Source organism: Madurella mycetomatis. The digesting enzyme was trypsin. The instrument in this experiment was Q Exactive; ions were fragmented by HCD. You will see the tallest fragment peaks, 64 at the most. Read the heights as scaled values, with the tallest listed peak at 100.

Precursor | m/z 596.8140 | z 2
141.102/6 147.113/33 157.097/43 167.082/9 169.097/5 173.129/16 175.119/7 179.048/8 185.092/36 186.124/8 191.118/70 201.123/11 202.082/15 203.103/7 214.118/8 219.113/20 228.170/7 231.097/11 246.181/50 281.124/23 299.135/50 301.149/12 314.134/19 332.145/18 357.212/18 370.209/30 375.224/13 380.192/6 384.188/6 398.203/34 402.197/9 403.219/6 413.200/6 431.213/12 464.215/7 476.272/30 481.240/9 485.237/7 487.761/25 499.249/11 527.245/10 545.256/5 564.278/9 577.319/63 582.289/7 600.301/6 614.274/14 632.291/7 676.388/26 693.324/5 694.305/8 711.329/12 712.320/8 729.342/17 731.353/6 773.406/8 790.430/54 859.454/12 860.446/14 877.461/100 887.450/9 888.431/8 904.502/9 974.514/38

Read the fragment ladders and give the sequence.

The 2+ precursor at m/z 596.8140 corresponds to a neutral mass of 1191.613 Da.

In the y series, reading runs from the C-terminus and begins at water plus a proton (19.018):
y1 147.113: +128.095 = K
y2 246.181: +99.068 = V
y3 375.224: +129.043 = E
y4 476.272: +101.048 = T
y5 577.319: +101.047 = T
y6 676.388: +99.069 = V
y7 790.430: +114.042 = N
y8 877.461: +87.031 = S
y9 974.514: +97.053 = P
Taking the last y ion from MH+ leaves 218.11 = tentatively A + F, order unknown

Result: {218.11}PSNVTTEVK, incomplete where a mass is shown.

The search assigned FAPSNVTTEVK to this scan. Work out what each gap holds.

FA weighs 218.106, for the gap of 218.11.
The whole peptide comes to 1191.614 Da, against 1191.613 measured.

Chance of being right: 99%
Fragment assignments: {"147.113": "y1", "246.181": "y2", "375.224": "y3", "476.272": "y4", "577.319": "y5", "676.388": "y6", "790.430": "y7", "877.461": "y8", "974.514": "y9", "487.761": "y9^2+", "219.113": "b2", "228.170": "y2-H2O", "357.212": "y3-H2O", "773.406": "y7-NH3", "859.454": "y8-H2O", "191.118": "a2", "141.102": "internal AP-CO", "157.097": "internal PS-CO", "167.082": "internal PS-H2O", "169.097": "internal AP", "173.129": "internal VT-CO", "185.092": "internal PS", "186.124": "internal NV-CO", "201.123": "internal VT", "202.082": "internal SN", "203.103": "internal TT", "214.118": "internal NV", "231.097": "internal TE", "281.124": "internal PSN-H2O", "299.135": "internal PSN", "301.149": "internal SNV", "314.134": "internal TTE-H2O", "332.145": "internal TTE", "398.203": "internal PSNV", "402.197": "internal SNVT", "431.213": "internal VTTE", "499.249": "internal PSNVT", "600.301": "internal PSNVTT"}